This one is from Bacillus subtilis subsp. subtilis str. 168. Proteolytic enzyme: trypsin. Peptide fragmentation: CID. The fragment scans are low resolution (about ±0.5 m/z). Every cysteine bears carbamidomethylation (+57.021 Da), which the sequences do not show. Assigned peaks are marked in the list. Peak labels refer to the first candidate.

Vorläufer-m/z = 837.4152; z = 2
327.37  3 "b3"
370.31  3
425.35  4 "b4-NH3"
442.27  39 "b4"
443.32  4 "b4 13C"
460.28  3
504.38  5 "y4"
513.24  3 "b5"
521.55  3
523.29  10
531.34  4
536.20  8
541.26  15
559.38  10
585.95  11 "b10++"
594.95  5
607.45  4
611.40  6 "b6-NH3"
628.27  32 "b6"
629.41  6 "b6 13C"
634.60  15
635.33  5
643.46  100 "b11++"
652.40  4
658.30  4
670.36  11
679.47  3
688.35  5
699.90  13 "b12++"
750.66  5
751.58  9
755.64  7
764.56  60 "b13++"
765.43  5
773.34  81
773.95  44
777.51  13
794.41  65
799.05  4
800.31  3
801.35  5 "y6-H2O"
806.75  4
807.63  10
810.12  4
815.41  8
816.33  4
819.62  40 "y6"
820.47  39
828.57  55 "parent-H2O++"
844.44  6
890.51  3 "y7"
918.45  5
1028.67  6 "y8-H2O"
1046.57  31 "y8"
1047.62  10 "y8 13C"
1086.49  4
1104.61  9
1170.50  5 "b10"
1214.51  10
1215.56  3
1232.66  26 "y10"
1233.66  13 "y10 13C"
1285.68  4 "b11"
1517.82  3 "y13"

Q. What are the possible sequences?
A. RAVDADRAWEDLEK (prob. 99%)

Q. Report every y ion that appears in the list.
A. y4, y6, y7, y8, y10 and y13.

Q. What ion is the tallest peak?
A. Identity of m/z 643.46: b11++ - the first 11 residues (RAVDADRAWED), charge 2+.

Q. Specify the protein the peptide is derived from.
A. Small ribosomal subunit protein bS1 homolog (ypfD, P38494), residues 84 to 97.

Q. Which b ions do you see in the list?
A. b3, b4, b5, b6, b10, b11, b12 and b13.